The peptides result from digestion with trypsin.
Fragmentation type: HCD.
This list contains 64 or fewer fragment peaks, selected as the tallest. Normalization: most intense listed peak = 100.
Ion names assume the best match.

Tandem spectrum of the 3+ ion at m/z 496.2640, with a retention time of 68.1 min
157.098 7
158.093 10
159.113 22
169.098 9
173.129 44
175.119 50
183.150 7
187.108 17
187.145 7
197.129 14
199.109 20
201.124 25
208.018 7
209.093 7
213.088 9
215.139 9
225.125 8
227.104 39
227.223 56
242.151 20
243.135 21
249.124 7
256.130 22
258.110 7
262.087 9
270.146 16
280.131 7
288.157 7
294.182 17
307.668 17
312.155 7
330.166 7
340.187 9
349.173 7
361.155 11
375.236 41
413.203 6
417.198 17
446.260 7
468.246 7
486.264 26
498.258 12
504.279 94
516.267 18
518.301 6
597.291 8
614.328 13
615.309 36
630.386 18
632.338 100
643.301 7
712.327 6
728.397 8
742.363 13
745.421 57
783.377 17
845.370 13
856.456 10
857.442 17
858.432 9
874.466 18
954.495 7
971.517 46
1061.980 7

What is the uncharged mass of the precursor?
First m/z − 1.00728, then × 3: 1485.770 Da.

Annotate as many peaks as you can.
158.09 is y1-NH3 | 159.11 is a2 | 169.10 is b2-H2O | 173.13 is SL-CO internal | 175.12 is y1 | 187.11 is b2 | 199.11 is EP-CO internal | 201.12 is SL internal | 209.09 is EP-H2O internal | 215.14 is LE-CO internal | 225.13 is LE-H2O internal | 227.10 is EP internal | 242.15 is LQ internal | 243.14 is LE internal | 256.13 is b3-H2O | 258.11 is QE internal | 270.15 is SSL-H2O internal | 288.16 is SSL internal | 307.67 is y5-H2O 2+ | 312.16 is SLE-H2O internal | 330.17 is SLE internal | 340.19 is LEP internal | 375.24 is y3 | 417.20 is SSLE internal | 468.25 is PELQ internal | 486.26 is y8 2+ | 498.26 is b5-H2O | 504.28 is y4 | 516.27 is b5 | 597.29 is PELQE internal | 614.33 is y5-H2O | 615.31 is y5-NH3 | 632.34 is y5 | 728.40 is y6-NH3 | 742.36 is b7 | 745.42 is y6 | 856.46 is y7-H2O | 857.44 is y7-NH3 | 874.47 is y7 | 954.50 is y8-NH3 | 971.52 is y8

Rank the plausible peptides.
1) VSSLEPELQESIR (99%)

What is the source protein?
Sidoreflexin (sfxn3, A1L257), residues 295 to 307.

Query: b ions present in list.
b2, b5 and b7.

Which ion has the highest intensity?
Ion y5 is the peak at m/z 632.338: the last 5 residues (QESIR), charge 1+.

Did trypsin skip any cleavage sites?
No site was missed.